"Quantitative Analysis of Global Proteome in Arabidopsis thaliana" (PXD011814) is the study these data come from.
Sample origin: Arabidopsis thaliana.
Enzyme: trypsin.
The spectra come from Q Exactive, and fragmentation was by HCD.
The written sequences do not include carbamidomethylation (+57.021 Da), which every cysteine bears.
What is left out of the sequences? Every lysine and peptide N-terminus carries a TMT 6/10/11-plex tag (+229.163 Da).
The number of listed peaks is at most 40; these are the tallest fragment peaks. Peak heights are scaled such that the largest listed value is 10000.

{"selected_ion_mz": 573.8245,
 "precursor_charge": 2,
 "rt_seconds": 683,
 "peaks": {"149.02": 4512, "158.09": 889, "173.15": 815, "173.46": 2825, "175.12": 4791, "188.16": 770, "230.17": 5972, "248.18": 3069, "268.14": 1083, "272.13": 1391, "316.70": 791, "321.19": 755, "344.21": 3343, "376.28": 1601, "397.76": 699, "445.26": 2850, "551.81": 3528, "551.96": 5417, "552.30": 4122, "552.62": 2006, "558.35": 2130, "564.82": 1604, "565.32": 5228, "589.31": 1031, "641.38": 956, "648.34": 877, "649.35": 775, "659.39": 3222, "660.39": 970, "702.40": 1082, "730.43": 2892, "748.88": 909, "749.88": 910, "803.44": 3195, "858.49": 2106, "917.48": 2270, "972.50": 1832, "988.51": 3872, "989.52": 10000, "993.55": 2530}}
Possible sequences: {"NTITAQNR": "99%"}
PTMs: only the fixed ones; Chemical formula: C44[13C]4H84N15[15N]O16; Matched intensity: 43%; Cleavages seen: 7 of 7; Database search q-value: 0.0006
Ion assignments: 230.17 -> cleaved tag; 565.32 -> parent-NH3²⁺; 175.12 -> y1; 344.21 -> b1; 659.39 -> b4; 803.44 -> y7; 730.43 -> b5; 445.26 -> b2; 558.35 -> b3; 858.49 -> b6; 564.82 -> parent-H2O²⁺; 272.13 -> y2-NH3; 702.40 -> y6; 589.31 -> y5; 641.38 -> b4-H2O; 158.09 -> y1-NH3